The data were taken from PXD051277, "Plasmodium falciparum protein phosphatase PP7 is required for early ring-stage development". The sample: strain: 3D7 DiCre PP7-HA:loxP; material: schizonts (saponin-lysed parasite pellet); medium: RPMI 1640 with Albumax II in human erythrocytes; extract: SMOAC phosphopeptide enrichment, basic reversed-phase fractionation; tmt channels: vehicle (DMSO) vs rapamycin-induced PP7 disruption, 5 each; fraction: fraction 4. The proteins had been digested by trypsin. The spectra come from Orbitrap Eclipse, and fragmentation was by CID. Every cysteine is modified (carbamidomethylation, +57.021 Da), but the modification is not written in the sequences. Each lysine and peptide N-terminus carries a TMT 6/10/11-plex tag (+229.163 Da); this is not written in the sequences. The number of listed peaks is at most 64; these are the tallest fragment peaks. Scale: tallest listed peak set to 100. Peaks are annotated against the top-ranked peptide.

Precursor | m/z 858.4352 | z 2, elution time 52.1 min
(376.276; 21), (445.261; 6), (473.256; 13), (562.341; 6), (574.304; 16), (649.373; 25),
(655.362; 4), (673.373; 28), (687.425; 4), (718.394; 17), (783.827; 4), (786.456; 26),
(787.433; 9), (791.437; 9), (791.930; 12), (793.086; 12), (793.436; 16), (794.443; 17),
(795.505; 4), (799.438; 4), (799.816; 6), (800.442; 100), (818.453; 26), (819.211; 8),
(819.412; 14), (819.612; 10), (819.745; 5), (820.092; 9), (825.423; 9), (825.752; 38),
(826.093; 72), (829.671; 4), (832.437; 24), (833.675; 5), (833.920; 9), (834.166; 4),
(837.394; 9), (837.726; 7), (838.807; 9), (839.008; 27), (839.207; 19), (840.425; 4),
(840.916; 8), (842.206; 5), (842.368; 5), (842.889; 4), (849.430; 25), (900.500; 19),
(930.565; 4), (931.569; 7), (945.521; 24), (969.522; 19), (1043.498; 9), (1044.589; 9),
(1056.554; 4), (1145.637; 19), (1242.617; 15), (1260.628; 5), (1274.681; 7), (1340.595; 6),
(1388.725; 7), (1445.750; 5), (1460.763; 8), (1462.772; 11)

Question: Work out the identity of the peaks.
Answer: 376.28 y1 | 445.26 a2 | 473.26 b2 | 562.34 y3 | 574.30 b3 | 649.37 y4 | 655.36 b4-H2O | 673.37 b4 | 718.39 y5-H3PO4 | 786.46 b5 | 832.44 y6-H3PO4 | 849.43 parent-H2O++ | 900.50 b6 | 945.52 y7-H3PO4 | 969.52 b7-H3PO4 | 1043.50 y7 | 1044.59 y8-H3PO4 | 1056.55 b8-H3PO4 | 1145.64 y9-H3PO4 | 1242.62 b10-H3PO4 | 1274.68 y10-H3PO4 | 1340.60 b10

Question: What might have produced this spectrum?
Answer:
#1 NETVLNS[Phospho]SGEK (95%)